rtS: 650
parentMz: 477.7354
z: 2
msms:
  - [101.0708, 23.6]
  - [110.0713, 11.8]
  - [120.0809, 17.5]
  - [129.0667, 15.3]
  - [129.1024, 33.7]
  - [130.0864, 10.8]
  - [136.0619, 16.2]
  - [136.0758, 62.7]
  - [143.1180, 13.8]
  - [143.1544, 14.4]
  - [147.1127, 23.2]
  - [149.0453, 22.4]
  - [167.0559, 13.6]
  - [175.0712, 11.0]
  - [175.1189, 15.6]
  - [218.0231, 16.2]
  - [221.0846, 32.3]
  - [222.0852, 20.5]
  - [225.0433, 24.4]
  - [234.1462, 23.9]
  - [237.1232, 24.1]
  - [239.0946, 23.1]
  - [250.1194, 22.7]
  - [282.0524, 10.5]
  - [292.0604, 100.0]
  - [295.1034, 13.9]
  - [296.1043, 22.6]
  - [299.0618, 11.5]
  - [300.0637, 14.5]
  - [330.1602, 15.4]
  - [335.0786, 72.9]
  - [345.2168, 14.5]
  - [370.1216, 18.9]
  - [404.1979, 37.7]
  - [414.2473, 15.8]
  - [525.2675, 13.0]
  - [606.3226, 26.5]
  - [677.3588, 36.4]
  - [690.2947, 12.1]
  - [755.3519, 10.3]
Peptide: GAAFSTADSK (0.90)
Modified residues: none | Monoisotopic mass: 953.4454 Da | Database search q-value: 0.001 | Observed mass: 953.456 Da | Order taken from the database: G1-A2, F4-D8
Peak annotations:
147.1127,y1
234.1462,y2
755.3519,y7
129.0667,b2
129.1024,y1-H2O
130.0864,y1-NH3
101.0708,a2
120.0809,Imm-F

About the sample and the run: The protease here was trypsin. Instrument: Orbitrap Exploris 240; fragmentation: HCD.